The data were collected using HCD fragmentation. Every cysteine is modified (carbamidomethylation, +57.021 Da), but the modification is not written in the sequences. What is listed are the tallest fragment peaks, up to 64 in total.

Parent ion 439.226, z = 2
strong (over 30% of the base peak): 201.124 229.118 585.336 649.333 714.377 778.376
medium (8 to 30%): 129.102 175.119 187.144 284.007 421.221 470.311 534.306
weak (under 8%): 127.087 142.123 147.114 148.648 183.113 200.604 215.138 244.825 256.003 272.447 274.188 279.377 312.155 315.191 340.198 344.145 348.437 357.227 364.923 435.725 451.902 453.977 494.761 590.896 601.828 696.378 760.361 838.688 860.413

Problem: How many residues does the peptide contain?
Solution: Length: 7 residues.

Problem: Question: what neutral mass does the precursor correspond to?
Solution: Computed: 876.437 Da. Method: (m/z − 1.00728) × 2.

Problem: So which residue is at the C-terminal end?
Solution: R, that is, arginine.

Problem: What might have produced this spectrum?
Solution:
  VEDIM[Oxidation]VR [very strong]

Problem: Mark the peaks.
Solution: 175.12 (y1) | 201.12 (a2) | 229.12 (b2) | 274.19 (y2) | 344.15 (b3) | 357.23 (y3-CH4SO) | 421.22 (y3) | 470.31 (y4-CH4SO) | 534.31 (y4) | 585.34 (y5-CH4SO) | 649.33 (y5) | 714.38 (y6-CH4SO) | 760.36 (y6-H2O) | 778.38 (y6)

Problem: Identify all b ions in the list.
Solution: b2 and b3.

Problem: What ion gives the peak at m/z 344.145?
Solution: m/z 344.145 = b3; the first 3 residues (VED), charge 1+.

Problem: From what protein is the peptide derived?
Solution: Chloride channel protein 1 (CLCN1, P35523), residues 605 to 611; the same sequence is also encoded elsewhere (other genes: 1).